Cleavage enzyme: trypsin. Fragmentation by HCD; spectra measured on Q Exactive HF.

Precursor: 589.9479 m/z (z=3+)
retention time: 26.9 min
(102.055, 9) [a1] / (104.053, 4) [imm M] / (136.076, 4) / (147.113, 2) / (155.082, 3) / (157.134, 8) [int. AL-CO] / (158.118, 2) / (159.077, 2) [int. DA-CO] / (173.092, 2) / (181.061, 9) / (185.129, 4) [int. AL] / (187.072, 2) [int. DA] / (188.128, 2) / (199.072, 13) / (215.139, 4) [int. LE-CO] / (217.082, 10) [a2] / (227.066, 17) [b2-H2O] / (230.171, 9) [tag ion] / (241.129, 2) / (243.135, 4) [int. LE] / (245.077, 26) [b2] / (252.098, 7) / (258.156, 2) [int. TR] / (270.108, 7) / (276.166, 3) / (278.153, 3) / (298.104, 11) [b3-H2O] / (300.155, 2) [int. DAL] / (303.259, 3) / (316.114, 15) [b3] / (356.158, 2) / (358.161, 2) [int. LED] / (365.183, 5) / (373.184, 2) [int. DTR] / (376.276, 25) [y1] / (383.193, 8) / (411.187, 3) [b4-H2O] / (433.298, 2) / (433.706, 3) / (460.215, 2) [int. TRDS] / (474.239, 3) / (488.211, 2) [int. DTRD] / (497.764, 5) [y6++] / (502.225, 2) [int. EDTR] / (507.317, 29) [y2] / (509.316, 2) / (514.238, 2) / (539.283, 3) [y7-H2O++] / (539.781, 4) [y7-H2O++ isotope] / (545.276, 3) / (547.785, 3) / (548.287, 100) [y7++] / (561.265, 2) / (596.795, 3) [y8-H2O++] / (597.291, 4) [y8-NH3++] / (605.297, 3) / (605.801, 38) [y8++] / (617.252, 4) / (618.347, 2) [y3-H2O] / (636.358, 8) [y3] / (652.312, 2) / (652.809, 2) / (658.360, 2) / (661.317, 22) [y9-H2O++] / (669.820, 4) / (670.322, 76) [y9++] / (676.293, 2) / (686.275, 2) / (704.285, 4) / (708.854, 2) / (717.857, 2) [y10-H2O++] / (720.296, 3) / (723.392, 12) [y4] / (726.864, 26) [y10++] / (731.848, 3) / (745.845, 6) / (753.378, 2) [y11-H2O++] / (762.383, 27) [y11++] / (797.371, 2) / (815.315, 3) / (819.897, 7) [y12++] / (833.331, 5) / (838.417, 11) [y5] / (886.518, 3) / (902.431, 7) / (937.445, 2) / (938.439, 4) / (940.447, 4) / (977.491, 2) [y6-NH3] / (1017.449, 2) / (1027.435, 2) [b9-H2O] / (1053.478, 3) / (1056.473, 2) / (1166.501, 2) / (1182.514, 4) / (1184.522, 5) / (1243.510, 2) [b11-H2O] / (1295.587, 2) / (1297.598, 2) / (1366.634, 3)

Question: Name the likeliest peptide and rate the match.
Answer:
1) EDALEDTRDSEMK[TMT6plex] (prob. 0.99)